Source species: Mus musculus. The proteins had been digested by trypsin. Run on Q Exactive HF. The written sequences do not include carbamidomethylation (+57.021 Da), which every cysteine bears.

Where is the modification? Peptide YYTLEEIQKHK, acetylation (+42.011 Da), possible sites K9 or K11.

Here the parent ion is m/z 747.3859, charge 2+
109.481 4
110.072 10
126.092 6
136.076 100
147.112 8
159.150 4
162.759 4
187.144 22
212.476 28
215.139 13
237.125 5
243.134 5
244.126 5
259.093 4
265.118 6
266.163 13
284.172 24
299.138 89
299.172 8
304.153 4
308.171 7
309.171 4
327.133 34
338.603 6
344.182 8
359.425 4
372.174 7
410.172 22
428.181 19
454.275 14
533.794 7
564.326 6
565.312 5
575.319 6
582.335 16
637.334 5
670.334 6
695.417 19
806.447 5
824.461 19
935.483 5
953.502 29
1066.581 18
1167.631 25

Assigned site K9: YYTLEEIQK[Acetyl]HK. y1 at 147.112 and y2 at 284.172: consistent with K9, not with K11.

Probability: 99%
Fragment ions: imm H 110.072, imm K(ac)-NH3 126.092, imm Y 136.076, y1 147.112, int TL-CO 187.144, int TL 215.139, int LE 243.134, int EE 259.093, int YT 265.118, y2-H2O 266.163, y2 284.172, a2 299.138, int QK[Acetyl] 299.172, int K[Acetyl]H 308.171, b2 327.133, int TLE 344.182, int LEE 372.174, b3-H2O 410.172, b3 428.181, y3 454.275, y8(2+) 533.794, y4-H2O 564.326, y4-NH3 565.312, y9-H2O(2+) 575.319, y4 582.335, y5 695.417, y6-H2O 806.447, y6 824.461, y7-H2O 935.483, y7 953.502, y8 1066.581, y9 1167.631